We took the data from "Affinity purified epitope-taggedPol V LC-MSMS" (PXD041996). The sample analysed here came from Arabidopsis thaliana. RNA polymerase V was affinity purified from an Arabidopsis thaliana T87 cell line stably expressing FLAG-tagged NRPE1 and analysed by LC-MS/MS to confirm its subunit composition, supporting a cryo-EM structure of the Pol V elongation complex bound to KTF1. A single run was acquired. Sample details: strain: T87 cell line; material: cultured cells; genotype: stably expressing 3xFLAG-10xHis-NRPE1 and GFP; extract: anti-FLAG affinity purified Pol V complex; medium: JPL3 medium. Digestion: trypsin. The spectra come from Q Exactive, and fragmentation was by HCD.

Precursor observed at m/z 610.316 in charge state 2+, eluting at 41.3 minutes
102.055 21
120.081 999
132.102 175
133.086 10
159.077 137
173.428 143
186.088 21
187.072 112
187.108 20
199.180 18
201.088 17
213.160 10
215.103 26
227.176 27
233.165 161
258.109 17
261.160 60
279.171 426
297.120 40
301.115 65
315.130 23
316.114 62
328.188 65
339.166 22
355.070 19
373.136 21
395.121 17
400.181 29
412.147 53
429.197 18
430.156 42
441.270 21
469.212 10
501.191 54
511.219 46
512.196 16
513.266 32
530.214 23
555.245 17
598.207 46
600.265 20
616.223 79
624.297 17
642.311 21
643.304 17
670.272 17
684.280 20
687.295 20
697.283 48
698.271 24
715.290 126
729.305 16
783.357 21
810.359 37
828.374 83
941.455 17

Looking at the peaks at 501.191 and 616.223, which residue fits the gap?
Here the gap is 115.032, a match for aspartate (D) with its residue mass of 115.027.

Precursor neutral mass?
From (m/z − 1.00728) × 2 we get 1218.617 Da.

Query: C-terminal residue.
Residue: leucine or isoleucine (L/I).

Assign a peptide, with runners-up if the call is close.
1) DAEGQDVLLFI, probability 99%

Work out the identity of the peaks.
102.055 → immonium E
120.081 → immonium F
132.102 → y1
159.077 → a2
186.088 → int(GQ)
187.072 → b2
187.108 → int(DV-CO)
199.180 → int(LL-CO)
201.088 → int(AE)
213.160 → int(VL)
215.103 → int(DV)
227.176 → int(LL)
258.109 → int(AEG)
261.160 → y2-H2O
279.171 → y2
297.120 → int(EGQ-H2O)
301.115 → int(GQD)
315.130 → int(EGQ)
316.114 → b3
328.188 → int(DVL)
373.136 → b4
400.181 → int(GQDV)
430.156 → int(EGQD)
441.270 → int(DVLL)
501.191 → b5
598.207 → b6-H2O
616.223 → b6
687.295 → a7
697.283 → b7-H2O
715.290 → b7
810.359 → b8-H2O
828.374 → b8
941.455 → b9

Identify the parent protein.
ATP synthase subunit beta-1, mitochondrial (At5g08670, P83483), residues 322 to 332; it is shared, with other genes numbering 4.

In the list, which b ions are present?
b2, b3, b4, b5, b6, b7, b8 and b9.

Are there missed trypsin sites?
No site was missed.

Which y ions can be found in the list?
y1 and y2.